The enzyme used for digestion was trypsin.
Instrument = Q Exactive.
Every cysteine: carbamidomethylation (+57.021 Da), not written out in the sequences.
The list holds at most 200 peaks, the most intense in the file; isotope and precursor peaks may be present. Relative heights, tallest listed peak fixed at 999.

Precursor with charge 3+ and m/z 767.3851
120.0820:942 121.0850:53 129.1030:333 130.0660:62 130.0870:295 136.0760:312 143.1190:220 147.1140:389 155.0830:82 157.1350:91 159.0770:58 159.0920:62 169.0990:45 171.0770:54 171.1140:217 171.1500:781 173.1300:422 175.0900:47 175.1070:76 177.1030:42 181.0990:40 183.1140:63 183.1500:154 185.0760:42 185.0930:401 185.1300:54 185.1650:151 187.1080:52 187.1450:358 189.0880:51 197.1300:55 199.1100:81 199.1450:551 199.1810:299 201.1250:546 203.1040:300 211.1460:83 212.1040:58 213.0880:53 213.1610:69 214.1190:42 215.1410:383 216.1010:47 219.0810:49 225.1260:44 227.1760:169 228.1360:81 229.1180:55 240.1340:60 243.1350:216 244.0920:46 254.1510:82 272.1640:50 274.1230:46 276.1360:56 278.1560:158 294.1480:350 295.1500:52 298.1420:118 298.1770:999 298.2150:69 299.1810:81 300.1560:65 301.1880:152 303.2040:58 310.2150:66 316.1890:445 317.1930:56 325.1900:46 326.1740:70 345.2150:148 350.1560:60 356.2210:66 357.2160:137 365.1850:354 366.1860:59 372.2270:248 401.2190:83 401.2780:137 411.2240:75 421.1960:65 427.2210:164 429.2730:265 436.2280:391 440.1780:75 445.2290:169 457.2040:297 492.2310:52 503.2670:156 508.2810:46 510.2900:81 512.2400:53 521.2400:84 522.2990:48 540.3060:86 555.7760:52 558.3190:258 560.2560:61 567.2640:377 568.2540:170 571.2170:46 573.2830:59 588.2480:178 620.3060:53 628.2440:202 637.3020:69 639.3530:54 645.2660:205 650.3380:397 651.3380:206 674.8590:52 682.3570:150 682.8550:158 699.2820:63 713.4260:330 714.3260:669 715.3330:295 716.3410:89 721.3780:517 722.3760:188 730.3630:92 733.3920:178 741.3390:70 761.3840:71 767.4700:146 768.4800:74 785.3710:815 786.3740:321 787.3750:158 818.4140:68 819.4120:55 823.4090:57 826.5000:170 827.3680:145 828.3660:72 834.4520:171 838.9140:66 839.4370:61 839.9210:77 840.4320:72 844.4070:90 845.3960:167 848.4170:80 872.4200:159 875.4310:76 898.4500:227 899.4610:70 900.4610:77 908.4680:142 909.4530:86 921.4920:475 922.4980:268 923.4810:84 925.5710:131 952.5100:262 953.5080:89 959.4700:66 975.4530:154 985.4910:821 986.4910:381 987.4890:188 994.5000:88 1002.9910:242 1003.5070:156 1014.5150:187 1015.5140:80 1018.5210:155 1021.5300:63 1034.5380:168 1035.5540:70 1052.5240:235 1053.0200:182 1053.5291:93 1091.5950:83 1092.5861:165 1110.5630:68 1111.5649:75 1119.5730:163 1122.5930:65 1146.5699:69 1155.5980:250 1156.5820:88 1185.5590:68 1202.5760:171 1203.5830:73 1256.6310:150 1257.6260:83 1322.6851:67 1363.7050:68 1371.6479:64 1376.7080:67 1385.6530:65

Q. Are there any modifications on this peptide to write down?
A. Yes. Modification entry: oxidation on M21.

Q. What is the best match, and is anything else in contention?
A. TTLIEPTSGNMGISLAFMAAM[Oxidation]K
Match confidence: 0.99
Not ruled out: none found

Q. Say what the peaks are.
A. {"120.0820": "F immonium", "121.0850": "F immonium M+1", "129.1030": "y1-H2O", "130.0870": "y1-NH3", "147.1140": "y1", "175.1070": "a2", "185.0930": "b2-H2O", "203.1040": "b2", "254.1510": "internal SLA-H2O", "272.1640": "internal SLA", "274.1230": "internal MAA", "294.1480": "y2", "295.1500": "y2 M+1", "298.1770": "b3-H2O", "299.1810": "b3-H2O M+1", "301.1880": "y3-CH4SO", "316.1890": "b3", "317.1930": "b3 M+1", "350.1560": "internal AFM", "356.2210": "internal LIE", "365.1850": "y3", "366.1860": "y3 M+1", "372.2270": "y4-CH4SO", "401.2780": "a4", "429.2730": "b4", "436.2280": "y4", "457.2040": "internal PTSGN", "503.2670": "y5-CH4SO", "540.3060": "b5-H2O", "558.3190": "b5", "567.2640": "y5", "588.2480": "internal PTSGNM", "650.3380": "y6-CH4SO", "651.3380": "y6-CH4SO M+1", "714.3260": "y6", "715.3330": "y6 M+1", "716.3410": "y6 M+2", "721.3780": "y7-CH4SO", "722.3760": "y7-CH4SO M+1", "761.3840": "precursor-H2O^3+", "785.3710": "y7", "786.3740": "y7 M+1", "787.3750": "y7 M+2", "823.4090": "y16^2+", "898.4500": "y8", "899.4610": "y8 M+1", "900.4610": "b9", "921.4920": "y9-CH4SO", "922.4980": "y9-CH4SO M+1", "985.4910": "y9", "986.4910": "y9 M+1", "987.4890": "y9 M+2", "1014.5150": "b10", "1015.5140": "b10 M+1", "1091.5950": "y11-CH4SO", "1155.5980": "y11", "1185.5590": "b12-NH3", "1202.5760": "b12", "1203.5830": "b12 M+1", "1385.6530": "b14-NH3"}

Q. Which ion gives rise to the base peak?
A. Peak m/z 298.1770 -> b3-H2O: the first 3 residues (TTL), charge 1+ after loss of water.

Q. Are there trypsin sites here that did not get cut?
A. The peptide contains none.